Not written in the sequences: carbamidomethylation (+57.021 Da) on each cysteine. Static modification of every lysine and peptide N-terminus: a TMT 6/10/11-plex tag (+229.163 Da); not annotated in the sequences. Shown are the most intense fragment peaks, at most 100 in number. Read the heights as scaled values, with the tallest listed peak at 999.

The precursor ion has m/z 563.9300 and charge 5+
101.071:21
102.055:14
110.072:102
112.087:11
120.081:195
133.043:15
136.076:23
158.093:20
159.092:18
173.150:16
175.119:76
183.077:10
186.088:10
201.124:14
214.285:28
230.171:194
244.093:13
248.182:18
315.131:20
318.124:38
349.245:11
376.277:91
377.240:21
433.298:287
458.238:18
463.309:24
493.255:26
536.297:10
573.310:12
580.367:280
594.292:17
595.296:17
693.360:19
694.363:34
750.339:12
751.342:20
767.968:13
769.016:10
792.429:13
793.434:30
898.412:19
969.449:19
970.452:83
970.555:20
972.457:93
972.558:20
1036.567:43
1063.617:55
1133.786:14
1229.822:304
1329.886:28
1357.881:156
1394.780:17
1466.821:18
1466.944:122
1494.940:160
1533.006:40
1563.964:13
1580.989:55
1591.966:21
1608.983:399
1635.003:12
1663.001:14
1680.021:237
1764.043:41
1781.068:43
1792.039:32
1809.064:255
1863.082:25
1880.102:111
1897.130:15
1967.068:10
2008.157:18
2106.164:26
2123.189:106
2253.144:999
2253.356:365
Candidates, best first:
1. KKAVDQHNAEAQDIFGK (99%)
PTMs: only the fixed ones
Elemental formula: C114[13C]16H211N29[15N]4O35
Intensity explained: 58%
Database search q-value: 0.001
Organism: Homo sapiens
Observed mass: 2814.614 Da
What each peak is: 376.277 [y1], 433.298 [y2], 580.367 [y3], 1229.822 [b5], 1357.881 [b6], 1494.940 [b7], 1608.983 [b8], 1680.021 [b9], 1809.064 [b10], 1880.102 [b11], 2008.157 [b12], 2123.189 [b13], 1591.966 [b8-17], 1663.001 [b9-17], 1792.039 [b10-17], 1863.082 [b11-17], 2106.164 [b13-17], 1329.886 [a6], 1466.944 [a7], 1580.989 [a8], 1781.068 [a10], 158.093 [internal NA-28], 186.088 [internal NA], 244.093 [internal DQ], 315.131 [internal NAE], 101.071 [Q immonium], 102.055 [E immonium], 110.072 [H immonium], 120.081 [F immonium], 230.171 [whole tag]

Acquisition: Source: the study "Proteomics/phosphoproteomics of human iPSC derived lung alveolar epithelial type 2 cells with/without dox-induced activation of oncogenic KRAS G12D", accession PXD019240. Sample from Homo sapiens. Sample details: strain: iPSC line with NKX2-1 GFP and SFTPC tdTomato reporters; material: iPSC-derived alveolar epithelial type 2 cells; genotype: doxycycline-inducible KRAS G12D in AAVS1; extract: whole proteome; tmt mix: doxycycline vs vehicle. Digestion: trypsin. Acquisition was done on Q Exactive HF-X. The peak lists were processed by MaxQuant, which moves fragments of known charge to their 1+ m/z.